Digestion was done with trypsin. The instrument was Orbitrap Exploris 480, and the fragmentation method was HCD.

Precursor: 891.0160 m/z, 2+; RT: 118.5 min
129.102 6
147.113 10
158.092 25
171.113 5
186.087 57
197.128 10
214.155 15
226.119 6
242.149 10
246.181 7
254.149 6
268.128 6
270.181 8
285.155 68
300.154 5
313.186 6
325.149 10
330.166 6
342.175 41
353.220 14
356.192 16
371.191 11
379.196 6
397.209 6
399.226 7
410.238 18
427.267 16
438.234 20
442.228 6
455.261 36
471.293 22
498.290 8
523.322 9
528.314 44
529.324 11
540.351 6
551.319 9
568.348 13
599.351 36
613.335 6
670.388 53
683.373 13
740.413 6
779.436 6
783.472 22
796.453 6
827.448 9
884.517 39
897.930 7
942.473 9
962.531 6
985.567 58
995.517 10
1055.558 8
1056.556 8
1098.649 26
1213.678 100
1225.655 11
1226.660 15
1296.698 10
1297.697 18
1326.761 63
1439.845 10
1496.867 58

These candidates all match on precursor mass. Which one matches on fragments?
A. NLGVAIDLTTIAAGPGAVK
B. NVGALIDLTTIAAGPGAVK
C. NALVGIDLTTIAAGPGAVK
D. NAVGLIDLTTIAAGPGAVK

(D)
Matched b and y fragment ions: 18 for A, 18 for B, 17 for C and 21 for D.

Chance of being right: 0.99
Matched peaks:
147.113 y1
246.181 y2
471.293 y5
528.314 y6
599.351 y7
670.388 y8
783.472 y9
884.517 y10
985.567 y11
1098.649 y12
1213.678 y13
1326.761 y14
1439.845 y15
1496.867 y16
186.087 b2
285.155 b3
342.175 b4
455.261 b5
568.348 b6
683.373 b7
796.453 b8
129.102 y1-H2O
268.128 b3-NH3
325.149 b4-NH3
438.234 b5-NH3
551.319 b6-NH3
779.436 b8-NH3
158.092 a2
427.267 a5
540.351 a6
171.113 AV internal
226.119 AGP internal
270.181 VGL internal
313.186 IAAG internal
330.166 DLT internal
399.226 GLID internal